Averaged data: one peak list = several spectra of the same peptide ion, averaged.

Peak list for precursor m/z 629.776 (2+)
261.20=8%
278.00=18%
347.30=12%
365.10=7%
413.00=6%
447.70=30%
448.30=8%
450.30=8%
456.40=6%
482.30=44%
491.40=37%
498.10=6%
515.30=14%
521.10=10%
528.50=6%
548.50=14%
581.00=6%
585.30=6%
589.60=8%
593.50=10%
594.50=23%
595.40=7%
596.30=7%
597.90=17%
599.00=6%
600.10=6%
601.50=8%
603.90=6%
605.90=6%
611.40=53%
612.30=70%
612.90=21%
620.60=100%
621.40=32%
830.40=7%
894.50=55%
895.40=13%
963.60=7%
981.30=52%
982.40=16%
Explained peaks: 521.10 (y(4)), 894.50 (y(7) +PM(+15.99)E), 447.70 (y(7) 2+), 981.30 (y(8) +S), 491.40 (y(8) 2+), 548.50 (y(9) 2+ +N), 278.00 (b(2) +YN), 365.10 (b(3) +S), 620.60 (prec-H2O 2+), 895.40 (y(7) 13C), 982.40 (y(8) 13C)
First choice: YNSPM(+15.99)ENM(+15.99)LK
Estimated confidence: fairly confident, 90%
Modifications: oxidation on M5 and oxidation on M8
Elemental formula: C52H83N13O19S2
Monoisotopic mass: 1257.5370 Da
Share of listed intensity explained: 45%
Taxon: Schizosaccharomyces pombe
Residues the ladder does not order: P4-E6, N7-K10

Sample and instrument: Organism: Schizosaccharomyces pombe. Frag. method: CID. Fragment masses are of low resolution, good to about 0.5 m/z.